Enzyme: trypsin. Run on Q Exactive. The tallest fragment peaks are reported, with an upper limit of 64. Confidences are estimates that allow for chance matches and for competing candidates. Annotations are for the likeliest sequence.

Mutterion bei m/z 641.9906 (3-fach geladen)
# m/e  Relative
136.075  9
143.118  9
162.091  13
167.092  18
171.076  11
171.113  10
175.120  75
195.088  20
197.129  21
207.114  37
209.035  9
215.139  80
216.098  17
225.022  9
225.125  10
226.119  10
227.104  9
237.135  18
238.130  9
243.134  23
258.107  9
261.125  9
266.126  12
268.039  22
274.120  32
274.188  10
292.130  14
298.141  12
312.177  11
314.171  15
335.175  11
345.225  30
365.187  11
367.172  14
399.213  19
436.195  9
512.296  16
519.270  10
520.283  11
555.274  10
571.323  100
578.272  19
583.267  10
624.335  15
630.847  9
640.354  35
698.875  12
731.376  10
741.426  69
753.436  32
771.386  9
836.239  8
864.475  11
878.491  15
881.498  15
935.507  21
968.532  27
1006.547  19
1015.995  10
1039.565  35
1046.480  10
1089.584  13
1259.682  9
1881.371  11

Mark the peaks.
175.12 -> y1+ | 207.11 -> a2+ | 216.10 -> int(SGA) | 266.13 -> int(AGH) | 274.12 -> b3-H2O+ | 274.19 -> y2+ | 292.13 -> b3+ | 298.14 -> int(APE) | 345.23 -> y3+ | 367.17 -> int(GATH) | 571.32 -> y5+ | 583.27 -> b6-H2O+ | 741.43 -> y7+ | 771.39 -> b8+ | 878.49 -> y8+ | 935.51 -> y9+ | 1006.55 -> y10+ | 1046.48 -> b11+ | 1089.58 -> y11-CH4SO+

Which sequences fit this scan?
FSGATHGLM(+15.99)AGHVAPEAVR (confidence 99%)

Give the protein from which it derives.
Dihydroxy-acid dehydratase (ilvD, A0A0K2GGT9), residues 472 to 490.

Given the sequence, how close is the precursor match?
Referenced to the computed m/z of 641.9880, the error is +4.1 ppm.

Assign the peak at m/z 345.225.
m/z 345.225 is assigned as y3+, that is, the last 3 residues (AVR), charge 1+.

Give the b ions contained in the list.
b3, b8 and b11.